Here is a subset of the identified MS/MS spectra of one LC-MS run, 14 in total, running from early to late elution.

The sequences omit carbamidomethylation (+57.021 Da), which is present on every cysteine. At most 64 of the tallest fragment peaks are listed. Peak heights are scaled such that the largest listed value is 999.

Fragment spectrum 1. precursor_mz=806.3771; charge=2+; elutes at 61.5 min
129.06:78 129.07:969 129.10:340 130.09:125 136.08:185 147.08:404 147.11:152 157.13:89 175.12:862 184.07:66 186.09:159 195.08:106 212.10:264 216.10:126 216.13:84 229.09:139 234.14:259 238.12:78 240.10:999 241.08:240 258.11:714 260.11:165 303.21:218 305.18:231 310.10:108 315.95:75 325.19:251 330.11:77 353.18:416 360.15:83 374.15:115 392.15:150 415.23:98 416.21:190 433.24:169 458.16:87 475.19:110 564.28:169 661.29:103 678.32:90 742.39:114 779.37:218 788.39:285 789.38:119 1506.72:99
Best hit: EQLANNYTNMQASK
Chance of being right: 0.99
Alternatives: n/a
Precursor error: +2.3 ppm
Cleavages seen: 8 of 13
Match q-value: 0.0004
Protein: Uncharacterized protein (CHLRE_08g367550v5, A0A2K3DGZ5)
Protein's organism: Chlamydomonas reinhardtii
Marked peaks: 129.10 is y1-H2O | 130.09 is y1-NH3 | 136.08 is immonium Y | 147.11 is y1 | 186.09 is int(AN) | 216.10 is int(TN) | 216.13 is y2-H2O | 229.09 is int(NN) | 234.14 is y2 | 240.10 is b2-H2O | 241.08 is b2-NH3 | 258.11 is b2 | 260.11 is int(MQ) | 305.18 is y3 | 353.18 is b3-H2O | 374.15 is int(NMQ) | 392.15 is int(NNY) | 415.23 is y4-H2O | 416.21 is y4-NH3 | 433.24 is y4 | 475.19 is int(TNMQ) | 564.28 is y5 | 661.29 is y6-NH3 | 678.32 is y6 | 779.37 is y7

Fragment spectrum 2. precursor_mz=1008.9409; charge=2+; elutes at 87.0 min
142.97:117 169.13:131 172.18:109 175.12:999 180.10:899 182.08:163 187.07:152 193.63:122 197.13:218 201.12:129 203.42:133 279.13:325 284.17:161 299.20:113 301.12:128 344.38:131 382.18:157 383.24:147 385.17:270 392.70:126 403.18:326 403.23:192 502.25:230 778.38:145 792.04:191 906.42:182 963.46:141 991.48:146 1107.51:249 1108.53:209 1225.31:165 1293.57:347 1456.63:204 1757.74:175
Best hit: IM[Oxidation]GGGEYGEGSGGANNFLDR
Chance of being right: 0.90
Alternatives: n/a
Precursor error: +1.5 ppm
Cleavages seen: 8 of 19
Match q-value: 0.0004
Protein: SAM domain-containing protein (CHLRE_01g004550v5, A0A2K3E531)
Protein's organism: Chlamydomonas reinhardtii
Marked peaks: 175.12 is y1 | 197.13 is b2-CH4SO | 403.23 is y3 | 778.38 is y6 | 906.42 is y8 | 963.46 is y9 | 1107.51 is y11 | 1293.57 is y13 | 1456.63 is y14

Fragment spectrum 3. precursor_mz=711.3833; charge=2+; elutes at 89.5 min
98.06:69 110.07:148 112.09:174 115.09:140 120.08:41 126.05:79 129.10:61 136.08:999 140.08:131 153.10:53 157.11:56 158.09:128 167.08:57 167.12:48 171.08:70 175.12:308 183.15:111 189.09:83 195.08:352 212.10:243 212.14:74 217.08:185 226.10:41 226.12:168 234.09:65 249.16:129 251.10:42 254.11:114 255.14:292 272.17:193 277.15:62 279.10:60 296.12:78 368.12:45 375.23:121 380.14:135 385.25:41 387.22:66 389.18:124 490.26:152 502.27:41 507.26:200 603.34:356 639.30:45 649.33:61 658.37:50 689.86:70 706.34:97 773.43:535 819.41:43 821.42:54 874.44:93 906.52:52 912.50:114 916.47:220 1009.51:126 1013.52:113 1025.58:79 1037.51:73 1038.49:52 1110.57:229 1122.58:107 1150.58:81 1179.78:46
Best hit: TDYLRPQYLPR
Chance of being right: 0.99
Alternatives: n/a
Precursor error: +4.0 ppm
Cleavages seen: 7 of 10
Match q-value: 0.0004
Protein: Uncharacterized protein (CHLRE_12g496100v5, A8JGP1)
Protein's organism: Chlamydomonas reinhardtii
Marked peaks: 112.09 is immonium R-NH3 | 136.08 is immonium Y | 157.11 is y1-H2O | 158.09 is y1-NH3 | 175.12 is y1 | 189.09 is a2 | 217.08 is b2 | 226.12 is int(PQ) | 249.16 is int(YL-CO) | 251.10 is int(DY-CO) | 255.14 is y2-NH3 | 272.17 is y2 | 277.15 is int(YL) | 279.10 is int(DY) | 380.14 is b3 | 385.25 is y3 | 387.22 is y6 2+ | 389.18 is int(PQY) | 502.27 is int(PQYL) | 603.34 is y9 2+ | 649.33 is b5 | 773.43 is y6 | 874.44 is b7 | 912.50 is y7-NH3 | 1009.51 is a8 | 1025.58 is y8-NH3 | 1037.51 is b8 | 1150.58 is b9
Probable co-eluting peptide: NPTPPPITDDLSR, 2+, precursor 711.86. Ions: 212.10 is b2 | 375.23 is y3 | 490.26 is y4 | 706.34 is y6 | 916.47 is y8 | 1110.57 is y10

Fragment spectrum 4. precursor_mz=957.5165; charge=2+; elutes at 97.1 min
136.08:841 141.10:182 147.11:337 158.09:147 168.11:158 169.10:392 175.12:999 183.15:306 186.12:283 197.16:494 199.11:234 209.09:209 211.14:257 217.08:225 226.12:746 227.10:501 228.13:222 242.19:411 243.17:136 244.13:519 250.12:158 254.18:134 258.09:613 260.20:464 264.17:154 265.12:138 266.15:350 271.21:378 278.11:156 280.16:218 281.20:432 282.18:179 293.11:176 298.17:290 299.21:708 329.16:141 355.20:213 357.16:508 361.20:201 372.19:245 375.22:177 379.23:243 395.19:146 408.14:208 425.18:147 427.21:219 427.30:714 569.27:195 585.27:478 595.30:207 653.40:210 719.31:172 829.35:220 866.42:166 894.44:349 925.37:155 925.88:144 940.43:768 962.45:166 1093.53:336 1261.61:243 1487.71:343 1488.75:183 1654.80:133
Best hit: KGLKPEPAPLSEYEDKL
Chance of being right: 0.90
Alternatives: n/a
Precursor error: +2.0 ppm
Cleavages seen: 7 of 16
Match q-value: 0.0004
Protein: Elongation factor Tu, chloroplastic (CHLRE_12g516200v5, A8JHX9)
Protein's organism: Chlamydomonas reinhardtii
Marked peaks: 136.08 is immonium Y | 168.11 is b2-H2O | 169.10 is b2-NH3 | 186.12 is b2 | 242.19 is y2-H2O | 243.17 is y2-NH3 | 260.20 is y2 | 266.15 is int(PAP) | 271.21 is a3 | 280.16 is int(PLS-H2O) | 281.20 is b3-H2O | 282.18 is b3-NH3 | 298.17 is int(PLS) | 299.21 is b3 | 355.20 is int(KPE) | 375.22 is y3 | 379.23 is int(PAPL) | 408.14 is int(YED) | 427.21 is int(PLSE) | 427.30 is b4 | 653.40 is b6 | 1093.53 is y9 | 1261.61 is y11 | 1487.71 is y13

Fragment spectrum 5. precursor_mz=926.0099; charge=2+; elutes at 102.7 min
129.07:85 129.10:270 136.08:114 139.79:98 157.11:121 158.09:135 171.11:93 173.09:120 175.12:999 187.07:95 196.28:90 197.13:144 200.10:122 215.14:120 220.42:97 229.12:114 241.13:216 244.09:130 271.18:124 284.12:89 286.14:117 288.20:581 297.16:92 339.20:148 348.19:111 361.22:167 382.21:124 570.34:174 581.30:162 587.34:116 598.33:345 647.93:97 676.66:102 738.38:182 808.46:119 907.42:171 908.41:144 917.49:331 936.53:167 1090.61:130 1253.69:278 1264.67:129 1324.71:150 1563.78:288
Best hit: REQLAPLQQAEAVEIR
Chance of being right: 0.90
Alternatives: n/a
Precursor error: +2.3 ppm
Cleavages seen: 7 of 15
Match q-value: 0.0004
Marked peaks: 157.11 is y1-H2O | 158.09 is y1-NH3 | 171.11 is int(AV) | 175.12 is y1 | 200.10 is int(QA) | 271.18 is y2-NH3 | 288.20 is y2 | 339.20 is int(PLQ) | 570.34 is a5 | 581.30 is b5-NH3 | 587.34 is y5 | 598.33 is b5 | 808.46 is b7 | 917.49 is parent-NH3 2+ | 936.53 is b8 | 1253.69 is y11 | 1264.67 is b11 | 1324.71 is y12

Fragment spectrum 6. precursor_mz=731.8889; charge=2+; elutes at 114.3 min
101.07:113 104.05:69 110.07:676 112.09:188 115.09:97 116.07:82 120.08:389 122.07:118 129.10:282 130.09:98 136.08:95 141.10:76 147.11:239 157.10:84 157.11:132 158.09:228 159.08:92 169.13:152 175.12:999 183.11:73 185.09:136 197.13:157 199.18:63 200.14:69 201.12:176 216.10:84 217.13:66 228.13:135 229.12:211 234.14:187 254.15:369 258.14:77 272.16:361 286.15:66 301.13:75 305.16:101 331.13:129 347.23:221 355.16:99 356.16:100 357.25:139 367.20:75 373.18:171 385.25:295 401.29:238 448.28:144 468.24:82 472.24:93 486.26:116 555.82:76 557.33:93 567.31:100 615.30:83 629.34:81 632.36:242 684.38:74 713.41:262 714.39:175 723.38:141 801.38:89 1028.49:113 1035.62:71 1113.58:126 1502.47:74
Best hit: RSEIEGEIGGLFR
Chance of being right: 0.99
Alternatives: n/a
Precursor error: +3.9 ppm
Cleavages seen: 5 of 12
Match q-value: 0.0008
Protein: Uncharacterized protein (CHLRE_17g700200v5, A0A2K3CNV7)
Protein's organism: Chlamydomonas reinhardtii
Marked peaks: 112.09 is immonium R-NH3 | 120.08 is immonium F | 157.11 is y1-H2O | 158.09 is y1-NH3 | 175.12 is y1 | 228.13 is int(IGG) | 305.16 is y2-NH3 | 356.16 is b3-NH3 | 373.18 is b3 | 486.26 is b4 | 615.30 is b5 | 723.38 is parent-NH3 2+ | 1028.49 is b10

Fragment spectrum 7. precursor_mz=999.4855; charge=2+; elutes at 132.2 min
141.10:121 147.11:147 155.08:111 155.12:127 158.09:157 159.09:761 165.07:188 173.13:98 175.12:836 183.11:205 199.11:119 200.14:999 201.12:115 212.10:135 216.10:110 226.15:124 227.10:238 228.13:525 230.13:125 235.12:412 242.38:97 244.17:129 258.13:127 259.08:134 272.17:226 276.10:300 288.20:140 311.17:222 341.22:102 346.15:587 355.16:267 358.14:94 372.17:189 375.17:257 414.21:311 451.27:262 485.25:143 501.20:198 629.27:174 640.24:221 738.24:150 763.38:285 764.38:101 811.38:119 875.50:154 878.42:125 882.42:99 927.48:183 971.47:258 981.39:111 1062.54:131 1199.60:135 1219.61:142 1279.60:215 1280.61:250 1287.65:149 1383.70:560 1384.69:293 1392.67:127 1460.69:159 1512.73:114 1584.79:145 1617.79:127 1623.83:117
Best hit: M[Oxidation]QVFQEESQPVIDYLR
Chance of being right: 0.90
Alternatives: n/a
Precursor error: +0.0 ppm
Cleavages seen: 7 of 15
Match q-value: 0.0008
Protein: Guanylate kinase 1 (CHLRE_08g377350v5, A0A2K3DHS7)
Protein's organism: Chlamydomonas reinhardtii
Marked peaks: 158.09 is y1-NH3 | 175.12 is y1 | 212.10 is b2-CH4SO | 259.08 is b2-NH3 | 276.10 is b2 | 288.20 is y2 | 311.17 is b3-CH4SO | 358.14 is b3-NH3 | 375.17 is b3 | 451.27 is y3 | 875.50 is y7 | 1219.61 is y10 | 1623.83 is y13

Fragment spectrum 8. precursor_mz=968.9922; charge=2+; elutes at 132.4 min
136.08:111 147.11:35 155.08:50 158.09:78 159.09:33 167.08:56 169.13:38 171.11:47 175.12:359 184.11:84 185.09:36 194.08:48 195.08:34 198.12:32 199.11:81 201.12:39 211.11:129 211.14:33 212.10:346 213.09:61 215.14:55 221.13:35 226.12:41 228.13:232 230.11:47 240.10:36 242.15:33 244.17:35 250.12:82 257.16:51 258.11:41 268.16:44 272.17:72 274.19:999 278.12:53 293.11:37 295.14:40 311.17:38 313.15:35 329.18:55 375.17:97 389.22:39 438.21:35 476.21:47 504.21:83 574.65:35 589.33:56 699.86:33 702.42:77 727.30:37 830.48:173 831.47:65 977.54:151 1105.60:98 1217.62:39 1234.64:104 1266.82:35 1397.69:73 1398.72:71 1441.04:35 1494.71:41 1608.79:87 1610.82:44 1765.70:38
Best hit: VQTPNYEQFGALTVDVR
Chance of being right: 0.99
Alternatives: n/a
Precursor error: +0.4 ppm
Cleavages seen: 12 of 16
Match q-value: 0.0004
Marked peaks: 136.08 is immonium Y | 158.09 is y1-NH3 | 171.11 is int(TP-CO) | 175.12 is y1 | 184.11 is int(PN-CO) | 199.11 is int(TP) | 201.12 is int(TV) | 211.11 is b2-NH3 | 212.10 is int(PN) | 215.14 is int(LT) | 228.13 is b2 | 230.11 is int(QT) | 240.10 is int(EQ-H2O) | 242.15 is int(GAL) | 250.12 is int(NY-CO) | 257.16 is y2-NH3 | 258.11 is int(EQ) | 274.19 is y2 | 278.12 is int(NY) | 293.11 is int(YE) | 295.14 is int(TPN-H2O) | 311.17 is b3-H2O | 313.15 is int(TPN) | 329.18 is b3 | 375.17 is int(PNY) | 389.22 is y3 | 476.21 is int(TPNY) | 589.33 is y5 | 702.42 is y6 | 830.48 is y8 | 977.54 is y9 | 1105.60 is y10 | 1217.62 is y11-NH3 | 1234.64 is y11 | 1397.69 is y12 | 1494.71 is y13-NH3 | 1608.79 is y14

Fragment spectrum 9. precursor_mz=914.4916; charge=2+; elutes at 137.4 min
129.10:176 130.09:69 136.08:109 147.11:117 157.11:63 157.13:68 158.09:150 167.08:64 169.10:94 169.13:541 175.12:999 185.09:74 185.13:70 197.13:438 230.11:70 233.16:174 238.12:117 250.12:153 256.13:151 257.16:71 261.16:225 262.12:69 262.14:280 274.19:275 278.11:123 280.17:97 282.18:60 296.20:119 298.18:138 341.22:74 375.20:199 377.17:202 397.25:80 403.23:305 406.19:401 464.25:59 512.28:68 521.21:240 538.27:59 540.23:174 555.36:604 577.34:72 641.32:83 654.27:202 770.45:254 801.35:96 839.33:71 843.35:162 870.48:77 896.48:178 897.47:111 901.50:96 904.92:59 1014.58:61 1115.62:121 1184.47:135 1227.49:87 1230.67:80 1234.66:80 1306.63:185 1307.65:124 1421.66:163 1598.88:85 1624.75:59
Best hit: TQPSALDTLMPAGGVTLR
Chance of being right: 0.90
Alternatives: n/a
Precursor error: +6.9 ppm
Cleavages seen: 7 of 17
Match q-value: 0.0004
Protein: Uncharacterized protein (CHLRE_14g630200v5, A0A2K3CYM6)
Protein's organism: Chlamydomonas reinhardtii
Marked peaks: 157.11 is y1-H2O | 158.09 is y1-NH3 | 175.12 is y1 | 230.11 is b2 | 770.45 is y8 | 901.50 is y9 | 1014.58 is y10 | 1115.62 is y11 | 1230.67 is y12 | 1598.88 is y16

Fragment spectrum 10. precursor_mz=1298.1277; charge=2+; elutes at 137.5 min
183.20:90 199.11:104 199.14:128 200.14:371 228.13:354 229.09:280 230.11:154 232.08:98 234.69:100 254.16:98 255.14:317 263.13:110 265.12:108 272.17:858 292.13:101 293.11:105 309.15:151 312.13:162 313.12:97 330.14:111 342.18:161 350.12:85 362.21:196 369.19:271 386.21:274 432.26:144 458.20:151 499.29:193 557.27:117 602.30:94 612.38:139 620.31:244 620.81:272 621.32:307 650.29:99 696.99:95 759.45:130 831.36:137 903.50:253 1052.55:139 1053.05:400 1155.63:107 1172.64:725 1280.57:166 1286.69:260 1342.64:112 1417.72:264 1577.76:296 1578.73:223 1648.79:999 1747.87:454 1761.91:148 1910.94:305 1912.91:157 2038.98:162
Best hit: NINNTQYVACMNPTAGSFIINPR
Chance of being right: 0.99
Alternatives: n/a
Precursor error: +1.5 ppm
Cleavages seen: 16 of 22
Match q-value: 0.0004
Marked peaks: 199.11 is int(PT) | 200.14 is a2 | 228.13 is b2 | 229.09 is int(NN) | 230.11 is int(TQ) | 232.08 is int(AC) | 254.16 is y2-H2O | 255.14 is y2-NH3 | 272.17 is y2 | 292.13 is int(QY) | 312.13 is int(NNT-H2O) | 330.14 is int(NNT) | 342.18 is b3 | 369.19 is y3-NH3 | 386.21 is y3 | 458.20 is int(NNTQ) | 499.29 is y4 | 557.27 is b5 | 612.38 is y5 | 759.45 is y6 | 831.36 is b7-NH3 | 903.50 is y8 | 1155.63 is y11-NH3 | 1172.64 is y11 | 1286.69 is y12 | 1417.72 is y13 | 1577.76 is y14 | 1648.79 is y15 | 1747.87 is y16 | 1910.94 is y17 | 2038.98 is y18

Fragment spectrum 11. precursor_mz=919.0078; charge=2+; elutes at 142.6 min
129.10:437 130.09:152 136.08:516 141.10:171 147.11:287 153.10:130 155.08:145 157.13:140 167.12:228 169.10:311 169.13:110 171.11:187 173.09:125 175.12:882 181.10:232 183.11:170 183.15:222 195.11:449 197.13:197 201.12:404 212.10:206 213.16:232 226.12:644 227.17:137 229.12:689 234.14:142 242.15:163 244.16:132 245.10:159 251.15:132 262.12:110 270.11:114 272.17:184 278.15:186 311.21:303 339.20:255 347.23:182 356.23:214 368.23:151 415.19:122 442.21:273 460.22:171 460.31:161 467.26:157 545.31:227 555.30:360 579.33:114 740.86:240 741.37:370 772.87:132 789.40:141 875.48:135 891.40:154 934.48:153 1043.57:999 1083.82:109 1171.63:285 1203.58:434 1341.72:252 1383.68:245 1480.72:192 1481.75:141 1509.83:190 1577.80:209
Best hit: VEVPAGLQPAMGGITAGLR
Chance of being right: 0.90
Alternatives: n/a
Precursor error: +4.5 ppm
Cleavages seen: 7 of 18
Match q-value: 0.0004
Protein: Ysc84 actin-binding domain-containing protein (CHLRE_12g541600v5, A8IYW5)
Protein's organism: Chlamydomonas reinhardtii
Marked peaks: 175.12 is y1 | 201.12 is a2 | 226.12 is int(PAG) | 229.12 is b2 | 242.15 is int(AGL) | 339.20 is int(LQP) | 467.26 is int(PAGLQ) | 875.48 is y9 | 1043.57 is y11 | 1171.63 is y12 | 1341.72 is y14 | 1509.83 is y16

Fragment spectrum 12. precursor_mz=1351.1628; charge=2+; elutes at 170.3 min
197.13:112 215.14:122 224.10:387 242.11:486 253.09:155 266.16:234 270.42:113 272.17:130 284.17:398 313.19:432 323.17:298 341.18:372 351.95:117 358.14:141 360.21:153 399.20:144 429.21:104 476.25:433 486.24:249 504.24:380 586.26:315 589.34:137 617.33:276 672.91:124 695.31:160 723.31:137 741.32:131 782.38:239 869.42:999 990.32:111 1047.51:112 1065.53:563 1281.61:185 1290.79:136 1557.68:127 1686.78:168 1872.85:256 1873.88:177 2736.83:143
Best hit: IVPGSVYIWEFESEPVPMELDHK
Chance of being right: 0.90
Alternatives: n/a
Precursor error: -1.3 ppm
Cleavages seen: 5 of 22
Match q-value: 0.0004
Protein: 5'-nucleotidase (CHLRE_03g180450v5, A0A2K3DXP6)
Protein's organism: Chlamydomonas reinhardtii
Marked peaks: 224.10 is int(PGS-H2O) | 242.11 is int(PGS) | 266.16 is y2-H2O | 284.17 is y2 | 341.18 is int(VPGS) | 358.14 is int(PME) | 399.20 is y3 | 429.21 is int(IWE) | 504.24 is int(PGSVY) | 586.26 is int(PMELD) | 617.33 is int(PGSVYI) | 723.31 is int(PMELDH) | 869.42 is y7 | 1281.61 is y11 | 1872.85 is y15

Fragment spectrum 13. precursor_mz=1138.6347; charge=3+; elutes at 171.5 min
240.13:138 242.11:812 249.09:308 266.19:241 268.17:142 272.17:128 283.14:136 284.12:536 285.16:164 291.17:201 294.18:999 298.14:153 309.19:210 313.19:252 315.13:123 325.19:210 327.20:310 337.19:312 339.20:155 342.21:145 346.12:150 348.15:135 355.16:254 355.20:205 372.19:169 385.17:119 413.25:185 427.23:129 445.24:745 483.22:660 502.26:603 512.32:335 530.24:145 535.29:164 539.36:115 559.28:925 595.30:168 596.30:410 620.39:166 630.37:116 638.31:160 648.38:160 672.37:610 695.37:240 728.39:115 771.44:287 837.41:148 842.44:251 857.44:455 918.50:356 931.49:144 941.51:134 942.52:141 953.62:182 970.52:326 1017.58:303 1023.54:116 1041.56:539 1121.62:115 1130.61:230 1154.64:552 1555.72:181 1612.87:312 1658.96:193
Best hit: KAAAAVSEEIALPPVPGSLPADAQIVFVLGGPGSGK
Chance of being right: 0.90
Alternatives: n/a
Precursor error: +6.3 ppm
Cleavages seen: 17 of 35
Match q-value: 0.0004
Protein: adenylate kinase (CHLRE_01g029750v5, A0A2K3E6L7)
Protein's organism: Chlamydomonas reinhardtii
Marked peaks: 242.11 is int(PGS) | 284.12 is int(PAD) | 285.16 is int(AAAA) | 291.17 is y3 | 294.18 is int(PPV) | 313.19 is int(AQI) | 315.13 is int(DAQ) | 325.19 is b4-NH3 | 327.20 is int(VLGG) | 342.21 is b4 | 346.12 is int(SEE) | 355.16 is int(PADA) | 355.20 is int(PGSL) | 413.25 is b5 | 427.23 is y5-H2O | 445.24 is y5 | 483.22 is int(PADAQ) | 502.26 is y6 | 512.32 is b6 | 535.29 is int(PPVPGS) | 559.28 is y7 | 596.30 is int(PADAQI) | 672.37 is y8 | 728.39 is b8 | 771.44 is y9 | 857.44 is b9 | 918.50 is y10 | 942.52 is a10 | 970.52 is b10 | 1017.58 is y11 | 1023.54 is b11-H2O | 1041.56 is b11 | 1121.62 is y24-H2O 2+ | 1130.61 is y24 2+ | 1154.64 is b12 | 1612.87 is y17

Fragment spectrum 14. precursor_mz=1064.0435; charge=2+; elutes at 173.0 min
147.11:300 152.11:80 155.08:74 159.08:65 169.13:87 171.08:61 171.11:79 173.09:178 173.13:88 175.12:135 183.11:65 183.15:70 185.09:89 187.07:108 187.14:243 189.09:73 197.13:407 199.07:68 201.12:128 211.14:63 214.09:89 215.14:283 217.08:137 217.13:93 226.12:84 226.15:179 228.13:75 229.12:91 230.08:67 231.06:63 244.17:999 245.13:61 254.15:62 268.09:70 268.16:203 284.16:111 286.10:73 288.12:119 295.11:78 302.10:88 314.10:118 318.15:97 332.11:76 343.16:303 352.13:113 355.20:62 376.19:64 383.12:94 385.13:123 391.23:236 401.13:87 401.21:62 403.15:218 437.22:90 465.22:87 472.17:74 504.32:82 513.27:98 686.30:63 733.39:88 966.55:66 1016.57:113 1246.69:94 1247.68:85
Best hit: LTADDTSIFM[Oxidation]GLLNDLFPK
Chance of being right: 0.90
Alternatives: n/a
Precursor error: +5.6 ppm
Cleavages seen: 7 of 18
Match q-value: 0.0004
Marked peaks: 147.11 is y1 | 187.14 is a2 | 197.13 is b2-H2O | 215.14 is b2 | 226.15 is y2-H2O | 244.17 is y2 | 268.16 is b3-H2O | 302.10 is int(ADD) | 314.10 is int(DDT-H2O) | 318.15 is int(M[Oxidation]GL) | 332.11 is int(DDT) | 343.16 is int(LND) | 352.13 is int(FM[Oxidation]G) | 376.19 is int(DLF) | 391.23 is y3 | 403.15 is int(TADD) | 465.22 is int(IFM[Oxidation]G) | 504.32 is y4 | 686.30 is b7-H2O | 733.39 is y6 | 1016.57 is y9

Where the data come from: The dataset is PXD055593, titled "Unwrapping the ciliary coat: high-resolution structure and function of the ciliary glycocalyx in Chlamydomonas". The origin of the sample is Chlamydomonas reinhardtii. Enzyme used for proteolysis: trypsin. The instrument in this experiment was Q Exactive HF; ions were fragmented by HCD.